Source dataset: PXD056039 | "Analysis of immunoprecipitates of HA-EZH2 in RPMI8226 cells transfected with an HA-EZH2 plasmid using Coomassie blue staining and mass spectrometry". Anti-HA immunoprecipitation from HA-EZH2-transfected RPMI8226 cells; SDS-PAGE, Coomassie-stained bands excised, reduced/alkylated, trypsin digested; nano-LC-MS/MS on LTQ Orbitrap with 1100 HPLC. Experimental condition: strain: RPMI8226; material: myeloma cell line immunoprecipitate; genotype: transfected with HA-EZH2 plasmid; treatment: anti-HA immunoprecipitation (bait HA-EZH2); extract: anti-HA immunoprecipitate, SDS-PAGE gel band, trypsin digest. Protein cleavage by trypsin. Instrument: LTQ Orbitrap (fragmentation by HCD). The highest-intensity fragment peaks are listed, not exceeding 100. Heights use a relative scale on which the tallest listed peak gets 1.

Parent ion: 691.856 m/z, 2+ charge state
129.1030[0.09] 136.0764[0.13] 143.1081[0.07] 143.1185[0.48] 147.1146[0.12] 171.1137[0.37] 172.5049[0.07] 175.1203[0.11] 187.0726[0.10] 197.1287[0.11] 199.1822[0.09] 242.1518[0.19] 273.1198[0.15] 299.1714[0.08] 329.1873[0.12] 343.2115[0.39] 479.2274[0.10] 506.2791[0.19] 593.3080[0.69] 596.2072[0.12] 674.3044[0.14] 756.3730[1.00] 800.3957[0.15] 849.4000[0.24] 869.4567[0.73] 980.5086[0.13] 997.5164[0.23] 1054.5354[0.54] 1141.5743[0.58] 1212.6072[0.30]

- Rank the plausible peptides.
  GLASGQLYSYPAR
Confidence: 0.99

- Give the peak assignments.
  175.1203  y1
343.2115  y3
506.2791  y4
593.3080  y5
756.3730  y6
869.4567  y7
997.5164  y8
1054.5354  y9
1141.5743  y10
1212.6072  y11
171.1137  b2
242.1518  b3
329.1873  b4
143.1185  a2
273.1198  int. SGQ
299.1714  int. GQL
136.0764  imm. Y

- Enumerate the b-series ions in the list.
  b2, b3 and b4.